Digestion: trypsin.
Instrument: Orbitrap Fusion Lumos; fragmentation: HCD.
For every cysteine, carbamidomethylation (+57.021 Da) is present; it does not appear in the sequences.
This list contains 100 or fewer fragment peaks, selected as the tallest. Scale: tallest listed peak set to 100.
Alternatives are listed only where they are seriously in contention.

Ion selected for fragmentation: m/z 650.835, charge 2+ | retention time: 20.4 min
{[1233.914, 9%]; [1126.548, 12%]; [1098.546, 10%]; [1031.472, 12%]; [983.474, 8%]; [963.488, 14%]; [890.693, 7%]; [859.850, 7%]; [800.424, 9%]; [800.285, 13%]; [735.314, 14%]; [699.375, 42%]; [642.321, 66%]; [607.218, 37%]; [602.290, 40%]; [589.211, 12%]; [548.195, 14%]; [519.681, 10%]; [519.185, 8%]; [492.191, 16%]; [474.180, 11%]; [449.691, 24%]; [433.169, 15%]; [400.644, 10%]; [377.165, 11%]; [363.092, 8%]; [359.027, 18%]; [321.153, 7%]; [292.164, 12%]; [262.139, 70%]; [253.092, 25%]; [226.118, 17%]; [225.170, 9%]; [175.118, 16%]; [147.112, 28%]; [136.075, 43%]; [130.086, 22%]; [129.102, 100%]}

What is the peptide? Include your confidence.
1. RILNSDTYYR (prob. 99%)

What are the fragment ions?
136.075 -> immonium Y; 175.118 -> y1; 321.153 -> y2-NH3; 602.290 -> y4; 642.321 -> precursor-NH3^2; 699.375 -> b6; 800.424 -> b7; 963.488 -> b8; 1031.472 -> y8; 1098.546 -> a9; 1126.548 -> b9

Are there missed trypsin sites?
Missed after R1; count 1.

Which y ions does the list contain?
y1, y4 and y8.

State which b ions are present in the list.
b6, b7, b8 and b9.

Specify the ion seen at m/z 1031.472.
The peak at m/z 1031.472 is the ion y8, which here means the last 8 residues (LNSDTYYR), charge 1+.